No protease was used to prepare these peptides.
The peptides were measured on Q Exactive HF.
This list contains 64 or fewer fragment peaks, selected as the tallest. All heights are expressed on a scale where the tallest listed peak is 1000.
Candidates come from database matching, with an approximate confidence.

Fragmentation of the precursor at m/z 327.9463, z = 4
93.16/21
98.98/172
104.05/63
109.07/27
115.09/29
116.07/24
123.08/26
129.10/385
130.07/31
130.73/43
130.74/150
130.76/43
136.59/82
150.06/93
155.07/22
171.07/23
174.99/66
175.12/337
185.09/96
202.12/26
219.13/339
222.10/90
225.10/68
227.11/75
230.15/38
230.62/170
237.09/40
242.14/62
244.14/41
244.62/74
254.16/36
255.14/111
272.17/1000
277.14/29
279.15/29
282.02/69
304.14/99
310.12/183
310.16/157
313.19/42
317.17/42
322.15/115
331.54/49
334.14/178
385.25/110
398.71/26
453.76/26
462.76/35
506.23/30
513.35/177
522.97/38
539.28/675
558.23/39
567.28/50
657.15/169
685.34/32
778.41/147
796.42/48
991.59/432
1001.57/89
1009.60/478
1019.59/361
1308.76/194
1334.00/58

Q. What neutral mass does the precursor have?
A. That works out to 1307.756 Da: (m/z − 1.00728) × 4.

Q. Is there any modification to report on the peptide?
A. No reportable modification.

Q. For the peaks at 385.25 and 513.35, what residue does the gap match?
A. The gap amounts to 128.10; the matching residue is lysine (K) at residue mass 128.09.

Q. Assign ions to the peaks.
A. 272.17 [y2] | 539.28 [a4] | 1019.59 [b8-H2O] | 175.12 [y1] | 1308.76 [precursor] | 513.35 [y4] | 778.41 [b6-H2O] | 255.14 [y2-NH3] | 385.25 [y3] | 136.59 [y2++] | 227.11 [b2-NH3] | 567.28 [b4] | 796.42 [b6] | 244.14 [b2] | 254.16 [y2-H2O] | 462.76 [b7++] | 398.71 [b6++] | 453.76 [b7-H2O++]

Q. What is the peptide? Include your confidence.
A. SRWHTKKLPR
Assignment confidence: very high, 99%

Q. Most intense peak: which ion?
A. The ion observed at m/z 272.17 is y2. It represents the last 2 residues (PR), charge 1+.

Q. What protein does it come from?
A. Large ribosomal subunit protein uL3 (RPL3, P39023), residues 233 to 242 (not unique: other genes encoding it, 1).

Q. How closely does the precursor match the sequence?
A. The calculated value is m/z 327.9466, and the resulting error is -1.1 ppm.

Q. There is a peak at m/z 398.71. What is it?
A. That peak, m/z 398.71, is b6++: the first 6 residues (SRWHTK), charge 2+.